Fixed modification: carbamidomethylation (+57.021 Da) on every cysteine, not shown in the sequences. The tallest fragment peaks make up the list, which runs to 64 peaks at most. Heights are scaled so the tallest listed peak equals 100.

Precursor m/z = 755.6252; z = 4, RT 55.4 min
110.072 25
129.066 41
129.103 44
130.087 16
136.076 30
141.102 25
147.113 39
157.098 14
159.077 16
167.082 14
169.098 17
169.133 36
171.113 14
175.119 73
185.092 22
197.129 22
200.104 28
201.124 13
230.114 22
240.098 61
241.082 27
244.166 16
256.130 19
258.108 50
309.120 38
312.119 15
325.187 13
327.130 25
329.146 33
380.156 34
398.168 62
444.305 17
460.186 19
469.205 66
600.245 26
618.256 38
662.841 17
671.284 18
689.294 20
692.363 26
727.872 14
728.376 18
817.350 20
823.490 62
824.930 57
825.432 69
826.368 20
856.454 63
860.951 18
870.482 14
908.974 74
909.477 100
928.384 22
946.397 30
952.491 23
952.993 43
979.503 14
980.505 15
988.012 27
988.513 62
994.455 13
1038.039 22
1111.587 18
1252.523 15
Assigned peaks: 175.119 = y1 +R, 444.305 = y3 +LR, 823.490 = y6 +IHE, 662.841 = y11++, 824.930 = y14++ +PVQ, 908.974 = y16++ +PA, 952.491 = y17++ +S, 988.012 = y18++ +A, 258.108 = b2 +EQ, 618.256 = b6, 689.294 = b7 +A, 817.350 = b8 +Q, 946.397 = b9 +E, 979.503 = y18-NH3++, 240.098 = b2-H2O, 241.082 = b2-NH3, 327.130 = b3-H2O, 398.168 = b4-H2O, 469.205 = b5-H2O, 600.245 = b6-H2O, 671.284 = b7-H2O, 928.384 = b9-H2O, 230.114 = a2, 141.102 = internal PA-CO, 157.098 = internal SP-CO, 159.077 = internal SA, 167.082 = internal SP-H2O, 169.098 = internal PA, 169.133 = internal PV-CO, 171.113 = internal VA, 185.092 = internal SP, 197.129 = internal PV, 200.104 = internal AQ, 256.130 = internal ASP, 325.187 = internal PVQ, 329.146 = internal AQE, 460.186 = internal MAQE, 110.072 = Imm-H, 825.432 = y14++ isotope, 909.477 = y16++ isotope, 952.993 = y17++ isotope, 988.513 = y18++ isotope
Assignment: EQSAAMAQEVASPAPVQGNQSDIHELRR (0.90)
Mods: none
Elemental formula: C124H203N41O45S
Calculated monoisotopic mass: 3018.4577 Da
Protein match: Keratin, type I cytoskeletal 23 (Krt23, Q99PS0)

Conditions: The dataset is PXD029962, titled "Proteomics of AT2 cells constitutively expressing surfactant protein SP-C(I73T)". Sampled organism(s): Mus musculus. Sample conditions: strain: C57BL/6J; material: isolated lung alveolar type 2 cells; genotype: Sftpc I73T knock-in with Emc3 deletion in AT2 cells (I73T/CreERT;Emc3 flox/flox). Enzymatic digestion was performed using trypsin. Data were collected with HCD fragmentation on Q Exactive HF.